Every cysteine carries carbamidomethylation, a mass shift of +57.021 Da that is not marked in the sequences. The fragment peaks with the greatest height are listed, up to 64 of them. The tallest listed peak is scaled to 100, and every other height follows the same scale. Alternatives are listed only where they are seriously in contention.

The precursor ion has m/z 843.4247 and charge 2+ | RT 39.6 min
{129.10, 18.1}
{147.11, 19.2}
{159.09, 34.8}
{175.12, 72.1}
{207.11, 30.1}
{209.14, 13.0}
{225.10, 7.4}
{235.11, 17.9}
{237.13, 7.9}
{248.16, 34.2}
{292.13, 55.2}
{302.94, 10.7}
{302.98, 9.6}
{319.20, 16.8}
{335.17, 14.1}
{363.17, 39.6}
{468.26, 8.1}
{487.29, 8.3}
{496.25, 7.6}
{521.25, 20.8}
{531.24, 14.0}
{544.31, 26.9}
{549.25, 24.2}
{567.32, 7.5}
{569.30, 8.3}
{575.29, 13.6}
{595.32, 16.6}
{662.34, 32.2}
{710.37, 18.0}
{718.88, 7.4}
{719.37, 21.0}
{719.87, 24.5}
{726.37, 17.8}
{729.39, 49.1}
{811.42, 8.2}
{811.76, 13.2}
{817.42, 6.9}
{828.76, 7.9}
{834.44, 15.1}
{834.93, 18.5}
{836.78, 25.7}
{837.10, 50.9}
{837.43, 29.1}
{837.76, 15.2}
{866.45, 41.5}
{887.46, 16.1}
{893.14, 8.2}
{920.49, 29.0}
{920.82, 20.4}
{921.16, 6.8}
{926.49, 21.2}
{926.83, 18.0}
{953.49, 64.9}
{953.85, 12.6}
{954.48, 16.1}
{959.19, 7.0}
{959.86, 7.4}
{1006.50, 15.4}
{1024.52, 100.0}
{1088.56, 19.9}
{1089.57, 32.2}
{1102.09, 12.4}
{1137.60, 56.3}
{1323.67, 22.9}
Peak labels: 129.10 y1-H2O, 147.11 y1, 159.09 W immonium, 207.11 a2, 225.10 int(SH), 235.11 b2, 248.16 y2, 292.13 b3, 319.20 y3, 335.17 a4, 363.17 b4, 487.29 y5, 521.25 a5, 531.24 b5-H2O, 544.31 y6, 549.25 b5, 569.30 y12++, 726.37 y15++, 729.39 y8, 866.45 y9, 953.49 y10, 1006.50 y11-H2O, 1024.52 y11, 1137.60 y12, 1323.67 y13
ID: SFGAWLASHGQGPAATK 99%
Modified residues: none | Monoisotopic mass: 1684.8322 Da | Share of listed intensity explained: 52% | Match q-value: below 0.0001 | Protein: Squalene/phytoene dehydrogenase (FRAAL1430, Q0RQT5) | Precursor neutral mass: 1684.835 Da

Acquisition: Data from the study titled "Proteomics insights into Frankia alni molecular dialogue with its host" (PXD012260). Organism of origin: Frankia alni ACN14a. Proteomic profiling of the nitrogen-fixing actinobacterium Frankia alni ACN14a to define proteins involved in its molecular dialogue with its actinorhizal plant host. Sample conditions: strain: ACN14a. Peptides were produced with trypsin as the protease. Spectrometer: Q Exactive.